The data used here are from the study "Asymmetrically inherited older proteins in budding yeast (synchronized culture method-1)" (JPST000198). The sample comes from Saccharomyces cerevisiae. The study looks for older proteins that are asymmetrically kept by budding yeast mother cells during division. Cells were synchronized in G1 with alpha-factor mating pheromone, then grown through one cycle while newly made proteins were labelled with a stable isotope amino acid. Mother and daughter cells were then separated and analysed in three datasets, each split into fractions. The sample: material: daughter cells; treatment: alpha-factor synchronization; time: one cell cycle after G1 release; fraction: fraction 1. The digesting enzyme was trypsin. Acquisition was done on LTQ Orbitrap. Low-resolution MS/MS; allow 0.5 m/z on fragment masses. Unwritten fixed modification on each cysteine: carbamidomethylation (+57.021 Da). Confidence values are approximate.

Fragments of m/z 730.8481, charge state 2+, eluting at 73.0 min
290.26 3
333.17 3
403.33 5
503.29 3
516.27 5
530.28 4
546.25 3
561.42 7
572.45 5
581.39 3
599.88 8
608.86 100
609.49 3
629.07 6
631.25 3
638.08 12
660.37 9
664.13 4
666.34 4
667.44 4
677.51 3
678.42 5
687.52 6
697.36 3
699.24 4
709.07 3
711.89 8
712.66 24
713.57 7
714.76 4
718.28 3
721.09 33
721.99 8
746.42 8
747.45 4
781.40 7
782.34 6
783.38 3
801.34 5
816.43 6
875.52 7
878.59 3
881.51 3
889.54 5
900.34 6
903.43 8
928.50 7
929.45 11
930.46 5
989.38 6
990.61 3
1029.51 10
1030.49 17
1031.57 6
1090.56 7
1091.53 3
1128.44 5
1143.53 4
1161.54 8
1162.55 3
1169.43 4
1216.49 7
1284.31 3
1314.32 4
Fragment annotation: 333.17 y2 | 530.28 a5 | 561.42 y4 | 599.88 y11-18^2 | 608.86 y11^2 | 660.37 y5 | 801.34 b8 | 816.43 y7 | 900.34 b9 | 903.43 y8 | 1029.51 b10 | 1128.44 b11 | 1216.49 y11
Candidate sequences:
1. DEPSESGVVEVWK, 0.99
PTMs: none; Molecular formula: C64H97N15O24; Explained intensity: 36%; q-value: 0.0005; From protein: Uncharacterized protein YCR016W (YCR016W, P25617); Measured neutral mass: 1459.682 Da